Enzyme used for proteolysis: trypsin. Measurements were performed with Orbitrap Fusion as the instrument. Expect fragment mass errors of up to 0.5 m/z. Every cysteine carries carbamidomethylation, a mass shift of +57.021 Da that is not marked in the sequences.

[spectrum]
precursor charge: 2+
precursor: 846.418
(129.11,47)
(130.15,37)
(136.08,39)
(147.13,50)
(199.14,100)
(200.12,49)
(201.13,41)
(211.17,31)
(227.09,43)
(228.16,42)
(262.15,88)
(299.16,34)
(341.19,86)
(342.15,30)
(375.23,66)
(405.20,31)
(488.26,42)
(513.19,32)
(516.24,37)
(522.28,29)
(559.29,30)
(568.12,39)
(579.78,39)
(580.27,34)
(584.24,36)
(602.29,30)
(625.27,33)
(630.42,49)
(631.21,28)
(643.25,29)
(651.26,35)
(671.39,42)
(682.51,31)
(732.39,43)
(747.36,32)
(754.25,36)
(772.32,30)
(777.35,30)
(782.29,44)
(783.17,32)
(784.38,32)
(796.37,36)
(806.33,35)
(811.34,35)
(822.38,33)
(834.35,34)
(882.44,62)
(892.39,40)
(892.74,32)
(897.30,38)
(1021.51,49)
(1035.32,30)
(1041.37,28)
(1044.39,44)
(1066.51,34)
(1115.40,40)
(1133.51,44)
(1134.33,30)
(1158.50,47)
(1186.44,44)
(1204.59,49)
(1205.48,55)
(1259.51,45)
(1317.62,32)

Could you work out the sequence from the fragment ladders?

With a charge of 2+, the precursor at m/z 846.418 amounts to 1690.821 Da as a neutral molecule.

y series | from C-terminus | start H2O + H+ (19.018):
y1 147.13: +128.11 = K/Q
y2 262.15: +115.02 = D
y3 375.23: +113.08 = L/I
y4 488.26: +113.03 = L/I
y5 559.29: +71.03 = A
y6 630.42: +71.13 = A
y7 777.35: +146.93 = F
y8 892.39: +115.04 = D
y9 1021.51: +129.12 = E
y10 1158.50: +136.99 = H
y11 1259.51: +101.01 = T
MH+ - last y ion: 432.32 = an unread stretch

b ladder from the N-terminus, baseline proton = 1.007:
b 671.39: +670.38 = an unread stretch
b 1133.51: +462.12 = an unread stretch
b 1204.59: +71.08 = A
b 1317.62: +113.03 = L/I
Remainder from the last b ion to MH+ minus water: 356.20 = an unread stretch

These singly charged ions give only part of the sequence: (432.32 Da)THEDFAALLD(K/Q). L is written for L/I.

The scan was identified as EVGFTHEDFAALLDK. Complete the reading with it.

432.32 = EVGF (calculated 432.201)
Calculated mass 1690.820 Da; observed 1690.821 Da.

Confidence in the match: 99%
Fragment matches:
| m/z | ion |
|---|---|
| 262.15 | y2 |
| 375.23 | y3 |
| 147.13 | y1 |
| 1204.59 | b11 |
| 1021.51 | y9 |
| 630.42 | y6 |
| 1158.50 | y10 |
| 129.11 | y1-H2O |
| 1259.51 | y11 |
| 1133.51 | b10 |
| 732.39 | y13^2 |
| 488.26 | y4 |
| 671.39 | b6 |
| 892.39 | y8 |
| 579.78 | y10^2 |
| 516.24 | b5-H2O |
| 1317.62 | b12 |
| 559.29 | y5 |
| 777.35 | y7 |
| 1134.33 | b10 13C |
| 772.32 | a7 |
| 643.25 | a6 |